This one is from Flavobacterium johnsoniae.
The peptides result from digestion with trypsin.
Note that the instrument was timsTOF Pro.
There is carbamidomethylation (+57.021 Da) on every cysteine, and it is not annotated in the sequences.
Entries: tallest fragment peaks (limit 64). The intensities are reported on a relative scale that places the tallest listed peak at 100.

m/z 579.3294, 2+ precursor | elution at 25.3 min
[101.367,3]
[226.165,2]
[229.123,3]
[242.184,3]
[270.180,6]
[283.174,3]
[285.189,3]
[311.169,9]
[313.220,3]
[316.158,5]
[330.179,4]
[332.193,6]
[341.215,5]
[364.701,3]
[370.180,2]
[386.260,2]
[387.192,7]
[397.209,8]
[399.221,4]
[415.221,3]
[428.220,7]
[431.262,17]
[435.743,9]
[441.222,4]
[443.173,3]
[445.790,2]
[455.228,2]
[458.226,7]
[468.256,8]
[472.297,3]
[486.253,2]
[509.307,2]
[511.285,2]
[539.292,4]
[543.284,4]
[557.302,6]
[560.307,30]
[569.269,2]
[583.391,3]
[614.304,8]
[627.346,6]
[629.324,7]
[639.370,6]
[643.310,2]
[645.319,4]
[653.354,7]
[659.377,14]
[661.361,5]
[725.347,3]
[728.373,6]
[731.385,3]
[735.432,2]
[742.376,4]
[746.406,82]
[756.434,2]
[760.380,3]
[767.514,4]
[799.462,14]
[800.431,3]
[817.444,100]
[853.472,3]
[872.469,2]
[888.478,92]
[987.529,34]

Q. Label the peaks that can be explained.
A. 242.184 [a(3)] | 270.180 [b(3)] | 332.193 [y(3)] | 341.215 [b(4)] | 364.701 [y(7)-H2O²⁺] | 415.221 [int SVEV] | 431.262 [y(4)] | 435.743 [y(9)-H2O²⁺] | 543.284 [y(5)-NH3] | 560.307 [y(5)] | 659.377 [y(6)] | 746.406 [y(7)] | 817.444 [y(8)] | 888.478 [y(9)] | 987.529 [y(10)]

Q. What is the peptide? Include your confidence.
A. GIVAASVEVQGK
Match probability: 0.99
Other candidates: none

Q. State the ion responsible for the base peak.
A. m/z 817.444 corresponds to y(8), i.e. the last 8 residues (ASVEVQGK), charge 1+.

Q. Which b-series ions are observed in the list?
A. b3 and b4.

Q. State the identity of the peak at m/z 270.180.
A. It is b(3) at m/z 270.180: the first 3 residues (GIV), charge 1+.